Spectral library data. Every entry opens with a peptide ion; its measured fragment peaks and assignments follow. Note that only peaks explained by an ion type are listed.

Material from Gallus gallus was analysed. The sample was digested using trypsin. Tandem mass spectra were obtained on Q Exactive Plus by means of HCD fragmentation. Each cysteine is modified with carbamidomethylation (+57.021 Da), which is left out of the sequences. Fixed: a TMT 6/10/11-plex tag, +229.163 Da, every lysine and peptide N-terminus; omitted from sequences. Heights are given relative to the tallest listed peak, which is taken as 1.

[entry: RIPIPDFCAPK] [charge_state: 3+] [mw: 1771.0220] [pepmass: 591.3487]
#Ion m/z	Height	ion
120.081	0.215	imm(F)
133.042	0.029	imm(C(cam))
193.639	0.054	b1^2
230.170	0.531	whole tag
237.168	0.165	y2^2
298.709	0.048	b3^2
355.248	0.099	b4^2
360.154	0.042	internal PDF
376.275	0.604	y1
386.271	0.110	b1
403.775	0.074	b5^2
461.289	0.791	b6^2
473.328	1.000	y2
482.328	0.204	b2-17
534.822	0.086	b7^2
544.366	0.347	y3
614.838	0.207	b8^2
650.354	0.047	b9^2
681.495	0.112	a4
692.461	0.147	b4-17
704.393	0.145	y4
709.490	0.107	b4
851.463	0.115	y5
921.574	0.162	b6
966.485	0.055	y6
1063.541	0.073	y7
Chance of being right: 0.99